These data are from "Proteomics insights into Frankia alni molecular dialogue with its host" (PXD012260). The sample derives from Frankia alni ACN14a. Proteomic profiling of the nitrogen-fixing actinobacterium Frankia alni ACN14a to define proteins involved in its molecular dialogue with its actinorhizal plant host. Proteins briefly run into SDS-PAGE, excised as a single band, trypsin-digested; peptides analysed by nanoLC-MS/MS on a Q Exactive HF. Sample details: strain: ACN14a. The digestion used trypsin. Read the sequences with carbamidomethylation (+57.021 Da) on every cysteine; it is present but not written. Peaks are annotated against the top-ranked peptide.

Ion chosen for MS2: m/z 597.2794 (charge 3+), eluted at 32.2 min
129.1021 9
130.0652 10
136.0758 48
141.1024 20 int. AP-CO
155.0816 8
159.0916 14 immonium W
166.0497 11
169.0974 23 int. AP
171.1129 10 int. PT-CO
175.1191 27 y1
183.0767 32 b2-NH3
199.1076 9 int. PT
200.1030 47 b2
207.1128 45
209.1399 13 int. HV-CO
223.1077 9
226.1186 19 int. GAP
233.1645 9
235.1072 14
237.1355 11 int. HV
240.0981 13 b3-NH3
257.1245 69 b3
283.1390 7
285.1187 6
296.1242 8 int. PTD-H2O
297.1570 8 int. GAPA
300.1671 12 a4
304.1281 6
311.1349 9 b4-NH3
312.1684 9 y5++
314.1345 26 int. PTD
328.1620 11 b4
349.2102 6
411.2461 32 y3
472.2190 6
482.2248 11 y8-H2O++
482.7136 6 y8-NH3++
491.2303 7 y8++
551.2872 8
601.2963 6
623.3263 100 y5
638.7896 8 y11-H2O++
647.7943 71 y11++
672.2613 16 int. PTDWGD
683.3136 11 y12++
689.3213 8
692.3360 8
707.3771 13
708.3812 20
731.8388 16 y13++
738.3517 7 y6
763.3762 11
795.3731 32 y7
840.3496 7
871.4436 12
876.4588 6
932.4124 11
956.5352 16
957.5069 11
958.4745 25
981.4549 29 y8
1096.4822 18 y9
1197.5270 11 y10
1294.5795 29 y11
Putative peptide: AQGAPAPTDWGDPDHVR
Conf.: firm
Runners-up: none
Modified residues: none
Calculated mass: 1788.8180 Da
Error: -0.9 ppm
Precursor neutral mass: 1788.816 Da
Stretches of unproven order: A1-Q2, P13-D14, H15-V16